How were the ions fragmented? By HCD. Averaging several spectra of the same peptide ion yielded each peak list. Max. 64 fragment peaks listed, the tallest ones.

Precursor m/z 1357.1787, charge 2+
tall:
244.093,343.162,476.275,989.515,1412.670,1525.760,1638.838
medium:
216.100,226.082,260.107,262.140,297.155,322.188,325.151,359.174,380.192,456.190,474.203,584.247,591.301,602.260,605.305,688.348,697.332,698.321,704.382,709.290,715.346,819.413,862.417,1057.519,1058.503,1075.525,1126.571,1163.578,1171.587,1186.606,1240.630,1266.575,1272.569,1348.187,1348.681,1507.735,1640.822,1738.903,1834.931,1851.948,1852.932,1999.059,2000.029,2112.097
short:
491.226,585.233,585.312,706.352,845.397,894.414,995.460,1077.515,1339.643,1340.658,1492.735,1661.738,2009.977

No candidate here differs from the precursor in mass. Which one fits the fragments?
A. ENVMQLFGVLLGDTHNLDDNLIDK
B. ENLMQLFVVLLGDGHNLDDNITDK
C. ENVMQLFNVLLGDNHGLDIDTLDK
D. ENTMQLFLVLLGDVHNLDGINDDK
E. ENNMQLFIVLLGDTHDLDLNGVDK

C (ENVMQLFNVLLGDNHGLDIDTLDK).

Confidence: confident
Explained peaks: 216.100 is a2; 226.082 is b2-H2O; 244.093 is b2; 260.107 is internal-MQ; 262.140 is y2; 325.151 is b3-H2O; 343.162 is b3; 359.174 is internal-VMQ; 456.190 is b4-H2O; 474.203 is b4; 476.275 is y4; 584.247 is b5-H2O; 585.233 is b5-NH3; 591.301 is y5; 602.260 is b5; 697.332 is b6-H2O; 698.321 is b6-NH3; 704.382 is y6; 715.346 is b6; 819.413 is y7; 845.397 is b7-NH3; 862.417 is b7; 989.515 is y9; 1057.519 is b9-H2O; 1058.503 is b9-NH3; 1075.525 is b9; 1126.571 is y10; 1171.587 is b10-NH3; 1240.630 is y11; 1348.187 is parent-H2O^2; 1348.681 is parent-NH3^2; 1412.670 is y13; 1507.735 is y14-H2O; 1525.760 is y14; 1638.838 is y15; 1834.931 is y17-NH3; 1851.948 is y17; 1852.932 is y17 M+1; 2009.977 is b18; 2112.097 is y19